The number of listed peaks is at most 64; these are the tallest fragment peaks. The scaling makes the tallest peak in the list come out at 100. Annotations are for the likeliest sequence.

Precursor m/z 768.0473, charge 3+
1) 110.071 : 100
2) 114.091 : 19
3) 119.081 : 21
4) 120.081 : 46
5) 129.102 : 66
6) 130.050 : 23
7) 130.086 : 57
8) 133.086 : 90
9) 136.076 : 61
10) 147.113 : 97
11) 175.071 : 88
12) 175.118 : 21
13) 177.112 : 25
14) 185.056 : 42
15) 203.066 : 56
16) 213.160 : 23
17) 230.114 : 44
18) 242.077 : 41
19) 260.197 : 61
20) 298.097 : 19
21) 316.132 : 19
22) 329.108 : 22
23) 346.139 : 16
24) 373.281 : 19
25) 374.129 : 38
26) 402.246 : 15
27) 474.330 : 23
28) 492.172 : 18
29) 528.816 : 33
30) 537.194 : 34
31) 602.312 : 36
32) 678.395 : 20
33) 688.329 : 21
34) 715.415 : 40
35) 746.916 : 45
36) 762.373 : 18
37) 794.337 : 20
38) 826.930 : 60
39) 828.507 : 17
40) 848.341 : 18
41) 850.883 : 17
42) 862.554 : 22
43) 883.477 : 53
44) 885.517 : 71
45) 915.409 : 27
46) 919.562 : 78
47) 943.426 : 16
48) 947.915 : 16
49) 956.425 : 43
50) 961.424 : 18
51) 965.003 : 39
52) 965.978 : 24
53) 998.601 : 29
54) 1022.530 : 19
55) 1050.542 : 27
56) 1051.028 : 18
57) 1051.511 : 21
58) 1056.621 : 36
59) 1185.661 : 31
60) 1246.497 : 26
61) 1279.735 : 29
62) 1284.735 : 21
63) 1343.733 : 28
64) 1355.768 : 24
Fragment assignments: y_1 +K = 147.113, y_2 +L = 260.197, y_3 +L = 373.281, y_4 +T = 474.330, y_7 +FIQ = 862.554, y_8 +G = 919.562, y_9 +H = 1056.621, y_9++ = 528.816, y_10 +E = 1185.661, y_11 +V = 1284.735, y_12 +A = 1355.768, y_12++ = 678.395, y_13++ +H = 746.916, y_14++ +C[Carbamidomethyl] = 826.930, y_15++ +L = 883.477, y_16++ +Y = 965.003, y_18++ +GN = 1050.542, b_2 +DS = 203.066, b_4 +GN = 374.129, b_5 +Y = 537.194, b_11 = 1246.497, b_14++ +HGF = 794.337, b_15++ +I = 850.883, y_1-H2O = 129.102, y_1-NH3 = 130.086, b_2-H2O = 185.056, b_3-H2O = 242.077, b_17-H2O++ = 956.425, a_2 = 175.071, parent-NH3+++ = 762.373, internal QT = 230.114, internal C[Carbamidomethyl]H = 298.097, Imm-H = 110.071, Imm-F = 120.081, Imm-Y = 136.076
Candidate sequences: {"DSGNYLC[Carbamidomethyl]HAVEHGFIQTLLK": 0.99}
Monoisotopic mass: 2301.1212 Da; Matched intensity: 66%; Backbone bonds with an ion: 17 of 19; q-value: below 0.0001; Organism: Homo sapiens; Measured neutral mass: 2301.120 Da; Order not fixed by the main ion series: D1-S2, G3-N4

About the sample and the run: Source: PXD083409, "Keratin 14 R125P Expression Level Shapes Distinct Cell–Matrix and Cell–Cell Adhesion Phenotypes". The sample comes from Homo sapiens. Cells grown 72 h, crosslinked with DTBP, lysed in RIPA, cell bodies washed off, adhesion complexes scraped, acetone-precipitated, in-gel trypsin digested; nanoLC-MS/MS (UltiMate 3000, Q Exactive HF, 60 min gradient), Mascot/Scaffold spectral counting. Sample conditions: material: integrin adhesion complexes from keratinocytes; time: 72 h culture; extract: DTBP-crosslinked integrin adhesion complex isolation, in-gel trypsin digestion. The peptides come from proteins digested with trypsin. Data were collected on Q Exactive HF.